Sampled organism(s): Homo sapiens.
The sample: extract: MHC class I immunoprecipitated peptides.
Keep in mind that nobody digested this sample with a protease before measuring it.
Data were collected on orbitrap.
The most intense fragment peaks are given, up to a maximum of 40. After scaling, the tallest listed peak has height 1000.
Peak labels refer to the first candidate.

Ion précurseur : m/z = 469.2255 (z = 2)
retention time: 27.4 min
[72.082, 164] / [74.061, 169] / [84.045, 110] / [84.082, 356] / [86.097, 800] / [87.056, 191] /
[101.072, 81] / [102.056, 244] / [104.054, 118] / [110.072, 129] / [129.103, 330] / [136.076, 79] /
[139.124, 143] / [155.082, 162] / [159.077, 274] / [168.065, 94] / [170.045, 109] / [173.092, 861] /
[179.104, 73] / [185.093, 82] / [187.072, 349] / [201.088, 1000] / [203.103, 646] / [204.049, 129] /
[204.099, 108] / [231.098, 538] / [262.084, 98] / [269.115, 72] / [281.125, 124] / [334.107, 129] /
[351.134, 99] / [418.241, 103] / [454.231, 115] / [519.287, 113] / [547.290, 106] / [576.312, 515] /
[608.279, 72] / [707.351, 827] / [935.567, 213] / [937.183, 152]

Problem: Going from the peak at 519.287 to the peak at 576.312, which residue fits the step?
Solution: The match is glycine (G): gap 57.025, residue mass 57.021.

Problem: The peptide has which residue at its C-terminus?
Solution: Valine, V.

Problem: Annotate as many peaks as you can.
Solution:
707.351 y7
203.103 a2
231.098 b2
576.312 y6
102.056 Imm-E
74.061 a1
72.082 Imm-V
104.054 Imm-M
519.287 y5
84.045 Imm-E-H2O
418.241 y4

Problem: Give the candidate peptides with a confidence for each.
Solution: TEMGTGSRV
Certainty: almost certain
Could also be: none close